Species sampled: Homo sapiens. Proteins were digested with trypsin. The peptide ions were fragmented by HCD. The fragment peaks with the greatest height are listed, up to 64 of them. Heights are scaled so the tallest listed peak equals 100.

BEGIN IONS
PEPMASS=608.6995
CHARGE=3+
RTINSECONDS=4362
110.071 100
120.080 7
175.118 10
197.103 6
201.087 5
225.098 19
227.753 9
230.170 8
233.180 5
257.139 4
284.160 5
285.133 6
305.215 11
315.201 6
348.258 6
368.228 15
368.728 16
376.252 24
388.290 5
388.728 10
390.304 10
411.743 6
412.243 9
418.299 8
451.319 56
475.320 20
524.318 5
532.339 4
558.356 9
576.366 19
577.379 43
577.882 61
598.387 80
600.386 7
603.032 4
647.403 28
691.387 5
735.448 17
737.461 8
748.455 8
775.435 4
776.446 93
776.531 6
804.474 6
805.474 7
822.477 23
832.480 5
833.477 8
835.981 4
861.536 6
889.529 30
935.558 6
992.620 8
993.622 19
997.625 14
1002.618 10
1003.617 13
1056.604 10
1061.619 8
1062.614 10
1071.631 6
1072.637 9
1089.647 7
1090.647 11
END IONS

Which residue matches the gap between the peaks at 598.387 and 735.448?
Observed difference: 137.061. Matching residue: histidine (H). Residue mass: 137.059.

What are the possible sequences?
1. (+304.21)-AVTAELLSHFK(+304.21), 0.99

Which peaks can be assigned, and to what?
451.319 y1 | 598.387 y2 | 735.448 y3 | 368.228 y3++ | 822.477 y4 | 411.743 y4++ | 935.558 y5 | 376.252 b1 | 475.320 b2 | 576.366 b3 | 647.403 b4 | 776.446 b5 | 889.529 b6 | 1002.618 b7 | 1089.647 b8 | 804.474 y4-H2O | 558.356 b3-H2O | 1071.631 b8-H2O | 348.258 a1 | 748.455 a5 | 861.536 a6 | 197.103 internal-SH-CO | 201.087 internal-AE | 225.098 internal-SH | 257.139 internal-HF-CO | 285.133 internal-HF | 110.071 immonium H | 120.080 immonium F | 305.215 whole tag | 1003.617 b7 M+1

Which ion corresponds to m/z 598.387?
m/z 598.387 is labelled y2, which refers to the last 2 residues (FK), charge 1+.

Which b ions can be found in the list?
b1, b2, b3, b4, b5, b6, b7 and b8.